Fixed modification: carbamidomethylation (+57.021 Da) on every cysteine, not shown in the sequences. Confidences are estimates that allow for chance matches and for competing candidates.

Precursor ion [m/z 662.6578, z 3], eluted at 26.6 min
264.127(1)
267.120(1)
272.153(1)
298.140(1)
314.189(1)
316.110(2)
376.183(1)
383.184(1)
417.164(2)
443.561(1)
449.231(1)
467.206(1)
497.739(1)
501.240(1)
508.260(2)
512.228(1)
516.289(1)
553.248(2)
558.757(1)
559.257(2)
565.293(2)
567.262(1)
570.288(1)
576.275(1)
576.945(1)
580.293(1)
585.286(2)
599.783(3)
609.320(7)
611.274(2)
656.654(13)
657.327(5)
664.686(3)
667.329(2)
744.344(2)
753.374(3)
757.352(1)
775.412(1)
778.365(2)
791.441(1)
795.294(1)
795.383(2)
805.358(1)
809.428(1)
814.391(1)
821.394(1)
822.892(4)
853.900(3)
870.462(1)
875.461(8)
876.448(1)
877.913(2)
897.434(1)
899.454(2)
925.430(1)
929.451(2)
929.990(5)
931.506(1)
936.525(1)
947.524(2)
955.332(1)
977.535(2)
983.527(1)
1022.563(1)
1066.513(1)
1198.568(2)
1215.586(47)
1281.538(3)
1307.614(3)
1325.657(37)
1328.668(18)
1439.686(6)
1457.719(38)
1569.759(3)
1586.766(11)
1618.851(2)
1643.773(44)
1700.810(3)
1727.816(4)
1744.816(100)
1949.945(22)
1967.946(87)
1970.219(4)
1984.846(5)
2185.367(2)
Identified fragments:
314.189	y2-NH3
316.110	int GEE
383.184	b4-NH3
512.228	b5-NH3
599.783	y10-NH3²⁺
656.654	parent-H2O³⁺
753.374	b7-H2O
897.434	b16-H2O²⁺
929.451	y16²⁺
1198.568	y10-NH3
1215.586	y10
1328.668	y11
1439.686	y12-H2O
1457.719	y12
1586.766	y13
1643.773	y14
1727.816	y15-NH3
1744.816	y15
Candidate: QLTGEELPAELTEDERR (fairly confident)
Chemical formula: C82H136N24O33 | Intensity explained: 52% | Cleavages seen: 7 of 16 | Protein match: BHLH domain-containing protein (PDIGIT_LOCUS1072, A0A9W4U2U4) | Position in protein: 451-467 | Order not shown by the fragments: P8-R17

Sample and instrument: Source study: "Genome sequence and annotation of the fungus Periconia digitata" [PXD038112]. The material is from Periconia digitata. Recorded for this sample: strain: Y3 (CNCM I-4278); material: mycelium. Enzyme: trypsin. Mass spectrometer used: timsTOF Pro.